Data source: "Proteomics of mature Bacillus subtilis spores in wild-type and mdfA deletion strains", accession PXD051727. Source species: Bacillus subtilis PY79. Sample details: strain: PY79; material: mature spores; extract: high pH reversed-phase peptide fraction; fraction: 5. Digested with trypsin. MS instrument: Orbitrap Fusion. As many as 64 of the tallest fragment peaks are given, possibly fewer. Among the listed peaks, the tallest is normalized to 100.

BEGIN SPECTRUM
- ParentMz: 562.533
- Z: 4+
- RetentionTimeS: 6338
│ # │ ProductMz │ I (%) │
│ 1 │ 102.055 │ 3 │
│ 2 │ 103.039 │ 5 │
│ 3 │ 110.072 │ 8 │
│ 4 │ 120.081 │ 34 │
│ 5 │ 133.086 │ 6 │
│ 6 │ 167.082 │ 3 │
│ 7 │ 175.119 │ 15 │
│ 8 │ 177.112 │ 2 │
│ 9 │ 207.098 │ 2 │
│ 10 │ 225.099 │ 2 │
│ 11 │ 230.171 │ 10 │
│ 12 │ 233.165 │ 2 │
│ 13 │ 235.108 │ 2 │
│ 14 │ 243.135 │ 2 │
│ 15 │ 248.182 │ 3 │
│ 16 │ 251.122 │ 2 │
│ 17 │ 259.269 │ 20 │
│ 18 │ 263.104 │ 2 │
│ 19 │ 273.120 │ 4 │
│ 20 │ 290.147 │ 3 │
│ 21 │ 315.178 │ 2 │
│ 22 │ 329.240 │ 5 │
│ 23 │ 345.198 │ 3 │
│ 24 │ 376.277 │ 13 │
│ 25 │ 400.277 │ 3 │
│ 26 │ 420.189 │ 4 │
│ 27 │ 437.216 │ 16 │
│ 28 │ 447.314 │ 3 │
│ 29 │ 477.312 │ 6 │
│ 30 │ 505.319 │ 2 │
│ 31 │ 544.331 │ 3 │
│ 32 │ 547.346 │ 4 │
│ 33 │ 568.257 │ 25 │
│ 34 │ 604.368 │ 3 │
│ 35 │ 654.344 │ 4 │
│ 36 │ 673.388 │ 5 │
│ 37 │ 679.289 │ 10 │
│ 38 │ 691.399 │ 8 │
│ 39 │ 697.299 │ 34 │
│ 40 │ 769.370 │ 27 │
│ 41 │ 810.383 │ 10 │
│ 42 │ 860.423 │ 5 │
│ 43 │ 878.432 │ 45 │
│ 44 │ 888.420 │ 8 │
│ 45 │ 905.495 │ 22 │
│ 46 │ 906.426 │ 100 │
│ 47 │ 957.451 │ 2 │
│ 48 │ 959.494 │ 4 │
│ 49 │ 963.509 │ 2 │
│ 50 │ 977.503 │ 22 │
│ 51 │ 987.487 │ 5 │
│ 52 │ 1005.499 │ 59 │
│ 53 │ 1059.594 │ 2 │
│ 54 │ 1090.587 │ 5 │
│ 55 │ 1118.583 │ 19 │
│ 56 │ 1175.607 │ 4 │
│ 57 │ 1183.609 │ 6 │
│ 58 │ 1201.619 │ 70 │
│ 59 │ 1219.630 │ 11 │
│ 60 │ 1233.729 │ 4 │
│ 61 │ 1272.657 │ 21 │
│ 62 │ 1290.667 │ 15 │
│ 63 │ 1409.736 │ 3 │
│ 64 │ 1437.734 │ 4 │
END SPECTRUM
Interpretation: (tmt)-DHTADHVITAFIEMFDR (0.99)
Formula: C97[13C]4H152N25[15N]O30S
Monoisotopic mass: 2246.0993 Da
Explained intensity: 80%
Taxon: Bacillus subtilis
Precursor neutral mass: 2246.103 Da
Stretches of unproven order: H2-A4
Assignments: imm. E at 102.06, imm. H at 110.07, imm. F at 120.08, y1 at 175.12, cleaved tag at 230.17, internal FD-CO at 235.11, internal IE at 243.14, internal FD at 263.10, y2-NH3 at 273.12, y2 at 290.15, b1 at 345.20, y3-NH3 at 420.19, y3 at 437.22, y4 at 568.26, b4 at 654.34, y5-H2O at 679.29, y5 at 697.30, b5 at 769.37, y6 at 810.38, a6 at 878.43, b6-H2O at 888.42, b6 at 906.43, y7 at 957.45, a7 at 977.50, b7-H2O at 987.49, b7 at 1005.50, a8 at 1090.59, b8 at 1118.58, b9-H2O at 1201.62, b9 at 1219.63, b10-H2O at 1272.66, b10 at 1290.67, a11 at 1409.74, b11 at 1437.73